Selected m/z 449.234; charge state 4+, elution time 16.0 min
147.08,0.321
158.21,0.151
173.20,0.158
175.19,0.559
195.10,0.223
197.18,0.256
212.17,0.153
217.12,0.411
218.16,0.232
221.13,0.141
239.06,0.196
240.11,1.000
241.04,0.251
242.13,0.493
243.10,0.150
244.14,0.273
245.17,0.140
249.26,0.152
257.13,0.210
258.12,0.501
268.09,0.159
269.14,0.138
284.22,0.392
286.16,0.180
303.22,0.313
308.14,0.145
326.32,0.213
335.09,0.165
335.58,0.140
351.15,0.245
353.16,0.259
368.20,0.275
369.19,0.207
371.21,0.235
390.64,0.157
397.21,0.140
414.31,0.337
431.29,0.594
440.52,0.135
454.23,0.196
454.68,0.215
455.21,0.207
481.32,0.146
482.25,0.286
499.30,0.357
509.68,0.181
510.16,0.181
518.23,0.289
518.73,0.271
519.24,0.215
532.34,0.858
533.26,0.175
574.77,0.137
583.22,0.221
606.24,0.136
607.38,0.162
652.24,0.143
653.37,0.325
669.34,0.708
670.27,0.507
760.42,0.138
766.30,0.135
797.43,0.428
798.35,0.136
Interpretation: LKEQIEQQQHTQQR, very strong
Mods: none
Chemical formula: C74H124N26O26
Theoretical neutral mass: 1792.9180 Da
Matched intensity: 32%
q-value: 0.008
Protein: SAM domain-containing protein (AB1Y20_010210, A0AB34K6Q6)
Stretches of unproven order: L1-K2, Q4-Q8
Ion assignments:
147.08,0.321 ?
158.21,0.151 ?
173.20,0.158 ?
175.19,0.559 y1+
195.10,0.223 ?
197.18,0.256 ?
212.17,0.153 ?
217.12,0.411 ?
218.16,0.232 ?
221.13,0.141 ?
239.06,0.196 ?
240.11,1.000 ?
241.04,0.251 ?
242.13,0.493 b2+
243.10,0.150 ?
244.14,0.273 ?
245.17,0.140 ?
249.26,0.152 ?
257.13,0.210 ?
258.12,0.501 ?
268.09,0.159 ?
269.14,0.138 ?
284.22,0.392 ?
286.16,0.180 y2-NH3+
303.22,0.313 y2+
308.14,0.145 ?
326.32,0.213 ?
335.09,0.165 ?
335.58,0.140 ?
351.15,0.245 ?
353.16,0.259 ?
368.20,0.275 ?
369.19,0.207 ?
371.21,0.235 b3+
390.64,0.157 ?
397.21,0.140 ?
414.31,0.337 ?
431.29,0.594 y3+
440.52,0.135 ?
454.23,0.196 ?
454.68,0.215 ?
455.21,0.207 ?
481.32,0.146 b4-H2O+
482.25,0.286 b4-NH3+
499.30,0.357 b4+ or b8++
509.68,0.181 ?
510.16,0.181 ?
518.23,0.289 ?
518.73,0.271 ?
519.24,0.215 ?
532.34,0.858 y4+
533.26,0.175 y4+ M+1
574.77,0.137 ?
583.22,0.221 ?
606.24,0.136 ?
607.38,0.162 ?
652.24,0.143 ?
653.37,0.325 ?
669.34,0.708 y5+
670.27,0.507 ?
760.42,0.138 ?
766.30,0.135 ?
797.43,0.428 y6+
798.35,0.136 y6+ M+1

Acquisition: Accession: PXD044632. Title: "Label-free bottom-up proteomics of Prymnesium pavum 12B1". Sample origin: Prymnesium parvum. Recorded for this sample: strain: 12B1; material: lyophilized cell pellet; extract: tryptic peptides (urea/SDS lysate). The peptides result from digestion with trypsin. These are HCD spectra acquired on Orbitrap Fusion. Fragments were measured at unit resolution, so match them within 0.5 m/z.